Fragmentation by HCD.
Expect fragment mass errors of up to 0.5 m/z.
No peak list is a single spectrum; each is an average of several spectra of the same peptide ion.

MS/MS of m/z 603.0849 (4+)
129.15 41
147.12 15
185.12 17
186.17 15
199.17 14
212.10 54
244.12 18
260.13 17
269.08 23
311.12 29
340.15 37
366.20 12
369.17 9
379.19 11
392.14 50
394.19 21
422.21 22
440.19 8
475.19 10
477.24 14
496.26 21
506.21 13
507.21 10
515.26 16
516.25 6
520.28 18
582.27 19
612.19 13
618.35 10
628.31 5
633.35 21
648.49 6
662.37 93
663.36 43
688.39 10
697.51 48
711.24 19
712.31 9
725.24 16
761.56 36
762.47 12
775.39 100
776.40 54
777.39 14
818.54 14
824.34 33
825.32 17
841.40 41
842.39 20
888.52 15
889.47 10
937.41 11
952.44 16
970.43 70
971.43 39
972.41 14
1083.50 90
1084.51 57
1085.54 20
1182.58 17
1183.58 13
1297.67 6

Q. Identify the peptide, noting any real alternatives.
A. AAKPFFLLAGPNVIESEEHVLK (0.99)

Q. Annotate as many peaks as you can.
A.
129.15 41 y1-18
147.12 15 y1
185.12 17 ?
186.17 15 ?
199.17 14 ?
212.10 54 ?
244.12 18 ?
260.13 17 y2
269.08 23 ?
311.12 29 ?
340.15 37 a4
366.20 12 ?
369.17 9 ?
379.19 11 ?
392.14 50 ?
394.19 21 ?
422.21 22 ?
440.19 8 ?
475.19 10 ?
477.24 14 ?
496.26 21 y4
506.21 13 ?
507.21 10 ?
515.26 16 b5
516.25 6 b5 iso1
520.28 18 ?
582.27 19 ?
612.19 13 ?
618.35 10 ?
628.31 5 ?
633.35 21 ?
648.49 6 ?
662.37 93 b6
663.36 43 b6 iso1
688.39 10 y12-18(2+)
697.51 48 y12(2+)
711.24 19 ?
712.31 9 ?
725.24 16 ?
761.56 36 y14(2+)
762.47 12 ?
775.39 100 b7
776.40 54 b7 iso1
777.39 14 ?
818.54 14 ?
824.34 33 y7-17
825.32 17 y7-17 iso1
841.40 41 y7
842.39 20 y7 iso1
888.52 15 b8
889.47 10 b8 iso1
937.41 11 ?
952.44 16 y8-18
970.43 70 y8
971.43 39 y8 iso1
972.41 14 ?
1083.50 90 y9
1084.51 57 y9 iso1
1085.54 20 ?
1182.58 17 y10
1183.58 13 y10 iso1
1297.67 6 ?

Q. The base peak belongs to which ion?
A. The m/z 775.39 peak is b7, meaning the first 7 residues (AAKPFFL), charge 1+.

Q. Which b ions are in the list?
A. b5, b6, b7 and b8.